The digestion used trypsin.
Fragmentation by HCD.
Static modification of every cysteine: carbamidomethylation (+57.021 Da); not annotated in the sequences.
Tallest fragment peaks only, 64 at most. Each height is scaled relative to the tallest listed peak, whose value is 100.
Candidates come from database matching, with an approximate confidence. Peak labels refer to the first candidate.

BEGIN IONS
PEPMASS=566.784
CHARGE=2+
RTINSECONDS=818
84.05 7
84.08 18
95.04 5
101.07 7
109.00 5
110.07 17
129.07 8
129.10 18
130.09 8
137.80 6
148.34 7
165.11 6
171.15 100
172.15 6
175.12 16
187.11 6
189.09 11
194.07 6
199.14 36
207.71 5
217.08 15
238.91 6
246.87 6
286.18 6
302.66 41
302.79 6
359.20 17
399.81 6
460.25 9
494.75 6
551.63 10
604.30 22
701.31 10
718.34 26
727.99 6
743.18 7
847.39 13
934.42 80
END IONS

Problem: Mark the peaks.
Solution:
mz,ion
175.12,y1 +R
359.20,y3 +PS
460.25,y4 +T
604.30,y6 +GS
302.66,y6++
718.34,y7 +N
847.39,y8 +E
934.42,y9 +S
199.14,b2 +VV
286.18,b3 +S
701.31,y7-NH3
171.15,a2
187.11,internal VS
189.09,internal ST
217.08,internal SE
84.05,E-H2O immonium

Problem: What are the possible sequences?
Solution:
1) VVSENGSTPSR (confidence 99%)

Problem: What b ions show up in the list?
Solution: b2 and b3.